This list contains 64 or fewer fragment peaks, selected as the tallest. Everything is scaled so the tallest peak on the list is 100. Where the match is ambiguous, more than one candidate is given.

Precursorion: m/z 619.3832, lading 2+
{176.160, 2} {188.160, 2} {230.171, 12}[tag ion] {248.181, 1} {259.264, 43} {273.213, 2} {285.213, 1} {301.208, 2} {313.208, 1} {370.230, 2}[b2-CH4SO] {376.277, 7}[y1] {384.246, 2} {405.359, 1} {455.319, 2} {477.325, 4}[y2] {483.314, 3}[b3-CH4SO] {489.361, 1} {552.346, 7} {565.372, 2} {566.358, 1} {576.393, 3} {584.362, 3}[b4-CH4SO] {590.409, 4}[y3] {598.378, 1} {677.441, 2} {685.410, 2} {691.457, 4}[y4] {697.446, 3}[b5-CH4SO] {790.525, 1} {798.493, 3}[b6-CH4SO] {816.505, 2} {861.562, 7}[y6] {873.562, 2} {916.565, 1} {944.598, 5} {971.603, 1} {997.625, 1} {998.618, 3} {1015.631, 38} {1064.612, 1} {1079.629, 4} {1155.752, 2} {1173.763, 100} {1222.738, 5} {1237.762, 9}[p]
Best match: [TMT6plex]-M[Oxidation]GLTLTK[TMT6plex]
Probability: 90%
Elemental formula: C49[13C]8H102N10[15N]2O15S
Precursor error: +0.1 ppm
Protein: 8-amino-7-oxononanoate synthase 1 (kbl, O31777)
Location: 311-317
Neutral mass: 1236.752 Da
Order not fixed by the main ion series: G2-L3

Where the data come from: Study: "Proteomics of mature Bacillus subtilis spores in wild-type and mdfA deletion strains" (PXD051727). The analysed material came from Bacillus subtilis PY79. Protease used: trypsin. Instrument | Orbitrap Fusion.